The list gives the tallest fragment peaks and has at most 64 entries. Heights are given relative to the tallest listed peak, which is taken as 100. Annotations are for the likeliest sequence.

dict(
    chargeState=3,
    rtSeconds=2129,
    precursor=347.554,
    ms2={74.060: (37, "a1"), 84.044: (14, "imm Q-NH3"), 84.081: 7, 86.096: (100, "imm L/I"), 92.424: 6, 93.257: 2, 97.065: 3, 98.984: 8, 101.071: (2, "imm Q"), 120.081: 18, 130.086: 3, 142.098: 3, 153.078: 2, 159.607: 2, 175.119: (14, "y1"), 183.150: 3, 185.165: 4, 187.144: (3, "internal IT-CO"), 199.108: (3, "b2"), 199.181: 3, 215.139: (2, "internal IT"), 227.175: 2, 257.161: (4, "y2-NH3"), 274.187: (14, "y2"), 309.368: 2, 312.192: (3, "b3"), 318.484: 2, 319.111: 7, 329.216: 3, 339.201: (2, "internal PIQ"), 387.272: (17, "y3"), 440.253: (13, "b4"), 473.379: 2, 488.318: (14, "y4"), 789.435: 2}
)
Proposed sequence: TPIQITIVR [very strong, 99%]
Mods: none
Formula: C47H85N13O13
Theoretical neutral mass: 1039.6390 Da
Matched intensity: 74%
Precursor neutral mass: 1039.640 Da
Stretches of unproven order: T1-P2

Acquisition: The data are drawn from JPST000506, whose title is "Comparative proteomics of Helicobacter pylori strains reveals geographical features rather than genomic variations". Digest: trypsin.